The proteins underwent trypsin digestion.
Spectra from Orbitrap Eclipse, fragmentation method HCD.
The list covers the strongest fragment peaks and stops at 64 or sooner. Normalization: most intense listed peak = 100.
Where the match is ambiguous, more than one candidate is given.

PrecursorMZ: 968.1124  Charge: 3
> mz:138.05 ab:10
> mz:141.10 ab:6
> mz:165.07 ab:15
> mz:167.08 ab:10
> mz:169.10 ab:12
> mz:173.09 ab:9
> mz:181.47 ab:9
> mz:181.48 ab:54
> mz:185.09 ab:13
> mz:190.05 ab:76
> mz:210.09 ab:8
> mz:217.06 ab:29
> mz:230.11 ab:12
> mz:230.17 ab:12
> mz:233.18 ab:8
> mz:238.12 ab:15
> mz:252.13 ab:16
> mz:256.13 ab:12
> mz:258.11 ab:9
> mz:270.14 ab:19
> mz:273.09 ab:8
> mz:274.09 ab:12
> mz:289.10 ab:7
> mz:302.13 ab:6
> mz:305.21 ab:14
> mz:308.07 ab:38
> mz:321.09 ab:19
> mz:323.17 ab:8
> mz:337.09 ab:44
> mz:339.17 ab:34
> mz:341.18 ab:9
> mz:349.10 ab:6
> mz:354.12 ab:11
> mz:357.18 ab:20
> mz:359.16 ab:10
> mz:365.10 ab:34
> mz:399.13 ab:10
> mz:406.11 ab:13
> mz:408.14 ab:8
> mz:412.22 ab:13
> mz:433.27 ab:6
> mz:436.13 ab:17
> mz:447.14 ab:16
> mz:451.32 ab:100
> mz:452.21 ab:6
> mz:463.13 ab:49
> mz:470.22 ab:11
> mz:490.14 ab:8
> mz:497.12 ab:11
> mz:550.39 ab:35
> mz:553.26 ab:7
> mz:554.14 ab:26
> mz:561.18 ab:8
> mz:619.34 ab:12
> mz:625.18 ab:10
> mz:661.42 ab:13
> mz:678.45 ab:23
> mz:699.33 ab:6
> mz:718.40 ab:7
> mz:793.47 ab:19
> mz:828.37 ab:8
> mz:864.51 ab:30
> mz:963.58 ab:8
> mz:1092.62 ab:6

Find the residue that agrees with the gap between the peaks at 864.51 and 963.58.
The gap equals 99.07 and corresponds to valine (V), which has a residue mass of 99.07.

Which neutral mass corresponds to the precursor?
2901.315 Da [(m/z − 1.00728) × 3].

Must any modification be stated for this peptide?
Modified: yes (acetylation on the N-terminus, oxidation on M1, oxidation on M2, carbamidomethylation on C3 and a TMTpro tag on K24).

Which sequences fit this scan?
(ac)-M(ox)M(ox)C(cam)GAPSATMPATAETQEVADQVK(tmtpro) (confidence 0.99)

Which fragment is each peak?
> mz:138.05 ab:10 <none>
> mz:141.10 ab:6 <none>
> mz:165.07 ab:15 <none>
> mz:167.08 ab:10 <none>
> mz:169.10 ab:12 <none>
> mz:173.09 ab:9 <none>
> mz:181.47 ab:9 <none>
> mz:181.48 ab:54 <none>
> mz:185.09 ab:13 <none>
> mz:190.05 ab:76 <b1>
> mz:210.09 ab:8 <none>
> mz:217.06 ab:29 <none>
> mz:230.11 ab:12 <none>
> mz:230.17 ab:12 <none>
> mz:233.18 ab:8 <none>
> mz:238.12 ab:15 <int(APS-H2O)>
> mz:252.13 ab:16 <int(PAT-H2O)>
> mz:256.13 ab:12 <int(APS)>
> mz:258.11 ab:9 <none>
> mz:270.14 ab:19 <int(PAT)>
> mz:273.09 ab:8 <b2-CH4SO>
> mz:274.09 ab:12 <none>
> mz:289.10 ab:7 <int(C(cam)GA)>
> mz:302.13 ab:6 <int(TAE)>
> mz:305.21 ab:14 <whole tag>
> mz:308.07 ab:38 <none>
> mz:321.09 ab:19 <none>
> mz:323.17 ab:8 <none>
> mz:337.09 ab:44 <b2>
> mz:339.17 ab:34 <int(QEV-H2O)>
> mz:341.18 ab:9 <int(PATA)>
> mz:349.10 ab:6 <none>
> mz:354.12 ab:11 <none>
> mz:357.18 ab:20 <int(QEV)>
> mz:359.16 ab:10 <int(ETQ)>
> mz:365.10 ab:34 <int(M(ox)C(cam)G)>
> mz:399.13 ab:10 <none>
> mz:406.11 ab:13 <none>
> mz:408.14 ab:8 <none>
> mz:412.22 ab:13 <none>
> mz:433.27 ab:6 <none>
> mz:436.13 ab:17 <int(M(ox)C(cam)GA)>
> mz:447.14 ab:16 <none>
> mz:451.32 ab:100 <y1>
> mz:452.21 ab:6 <none>
> mz:463.13 ab:49 <none>
> mz:470.22 ab:11 <int(PATAE)>
> mz:490.14 ab:8 <b4-CH4SO>
> mz:497.12 ab:11 <b3>
> mz:550.39 ab:35 <y2>
> mz:553.26 ab:7 <none>
> mz:554.14 ab:26 <b4>
> mz:561.18 ab:8 <b5-CH4SO>
> mz:619.34 ab:12 <none>
> mz:625.18 ab:10 <b5>
> mz:661.42 ab:13 <y3-NH3>
> mz:678.45 ab:23 <y3>
> mz:699.33 ab:6 <none>
> mz:718.40 ab:7 <none>
> mz:793.47 ab:19 <y4>
> mz:828.37 ab:8 <none>
> mz:864.51 ab:30 <y5>
> mz:963.58 ab:8 <y6>
> mz:1092.62 ab:6 <y7>

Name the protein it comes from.
Cystatin-B (Cstb, Q62426, Mus musculus), residues 1 to 24.

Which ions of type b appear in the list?
b1, b2, b3, b4 and b5.

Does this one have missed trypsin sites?
It has none.

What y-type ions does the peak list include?
y1, y2, y3, y4, y5, y6 and y7.